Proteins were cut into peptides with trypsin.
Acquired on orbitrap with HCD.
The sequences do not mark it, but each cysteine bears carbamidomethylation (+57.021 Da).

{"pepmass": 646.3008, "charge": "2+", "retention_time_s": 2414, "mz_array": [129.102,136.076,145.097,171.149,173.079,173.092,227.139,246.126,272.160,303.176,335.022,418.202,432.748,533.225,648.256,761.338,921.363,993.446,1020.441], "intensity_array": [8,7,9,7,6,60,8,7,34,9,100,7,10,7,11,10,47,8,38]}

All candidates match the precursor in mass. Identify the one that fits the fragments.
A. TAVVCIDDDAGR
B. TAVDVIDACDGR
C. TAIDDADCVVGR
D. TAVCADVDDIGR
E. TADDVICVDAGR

TAVVCIDDDAGR (A). A count of matched b and y ions gives 9 for A, 3 for B, 1 for C, 3 for D and 3 for E.

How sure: confident
Peak identities:
ion	m/z
a2	145.10
b2	173.09
b3	272.16
y3	303.18
y4	418.20
y5	533.23
y6	648.26
y7	761.34
y8	921.36
y9	1020.44